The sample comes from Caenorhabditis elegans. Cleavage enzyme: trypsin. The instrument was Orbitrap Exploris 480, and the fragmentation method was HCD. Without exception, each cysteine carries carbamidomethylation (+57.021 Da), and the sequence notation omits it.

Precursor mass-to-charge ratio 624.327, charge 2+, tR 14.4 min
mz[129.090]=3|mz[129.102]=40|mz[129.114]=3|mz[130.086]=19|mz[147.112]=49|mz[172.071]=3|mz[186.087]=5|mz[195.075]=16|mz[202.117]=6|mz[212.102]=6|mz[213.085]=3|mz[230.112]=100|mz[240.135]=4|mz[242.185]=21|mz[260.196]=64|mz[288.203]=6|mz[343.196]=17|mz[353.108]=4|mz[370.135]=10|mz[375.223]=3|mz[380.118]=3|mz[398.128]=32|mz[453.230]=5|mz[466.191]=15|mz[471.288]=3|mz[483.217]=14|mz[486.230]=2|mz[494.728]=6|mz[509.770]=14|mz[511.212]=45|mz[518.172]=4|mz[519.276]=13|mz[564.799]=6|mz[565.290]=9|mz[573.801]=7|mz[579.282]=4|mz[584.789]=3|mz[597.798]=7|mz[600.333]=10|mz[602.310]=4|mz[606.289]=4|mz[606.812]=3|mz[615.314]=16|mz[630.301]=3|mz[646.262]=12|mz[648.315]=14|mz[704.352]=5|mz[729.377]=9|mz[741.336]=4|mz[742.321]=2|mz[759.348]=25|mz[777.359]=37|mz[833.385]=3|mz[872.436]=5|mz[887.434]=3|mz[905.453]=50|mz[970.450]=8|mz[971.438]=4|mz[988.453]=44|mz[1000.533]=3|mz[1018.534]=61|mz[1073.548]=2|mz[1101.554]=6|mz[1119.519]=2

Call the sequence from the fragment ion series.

The neutral mass calculated from the precursor m/z 624.327 and charge 2+ is 1246.639 Da.

y fragments, read from the C-terminus, starting with one water and one proton (19.018):
y1 147.112: +128.094 = K
y2 260.196: +113.084 = L/I
y3 375.223: +115.027 = D
y5 519.276: +144.053 = possibly G + S
y6 648.315: +129.039 = E
y7 777.359: +129.044 = E
y8 905.453: +128.094 = K
y9 1018.534: +113.081 = L/I
What remains between the final y ion and the whole peptide (MH+)? 229.11 = possibly Q + T

From a start of one proton (1.007), the b ions read from the N-terminal end:
b2 230.112: +229.105 = possibly Q + T
b3 343.196: +113.084 = L/I
b4 471.288: +128.092 = K
b5 600.333: +129.045 = E
b6 729.377: +129.044 = E
b? 988.453: +259.076 = a gap that this step does not resolve
From the last b ion up to MH+ less water: 241.18 = possibly K + L/I

Result: <229.105>LKEE<144.053>DLK, incomplete where a mass is shown. Read L as L or I.

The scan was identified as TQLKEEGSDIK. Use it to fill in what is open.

TQ weighs 229.106, for the gap of 229.105.
GS weighs 144.053, for the gap of 144.053.
The whole peptide comes to 1246.640 Da, against 1246.639 measured.

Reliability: 0.99
Ions assigned: y1 at 147.112, y2 at 260.196, y3 at 375.223, y5 at 519.276, y6 at 648.315, y7 at 777.359, y8 at 905.453, y8(2+) at 453.230, y9 at 1018.534, y9(2+) at 509.770, y10(2+) at 573.801, b2 at 230.112, b3 at 343.196, b4 at 471.288, b5 at 600.333, b6 at 729.377, b9 at 988.453, b9(2+) at 494.728, y1-H2O at 129.102, y1-NH3 at 130.086, y2-H2O at 242.185, y6-H2O at 630.301, y7-H2O at 759.348, y9-H2O at 1000.533, y10-H2O(2+) at 564.799, y10-NH3(2+) at 565.290, b2-H2O at 212.102, b2-NH3 at 213.085, b9-H2O at 970.450, a2 at 202.117, precursor-H2O(2+) at 615.314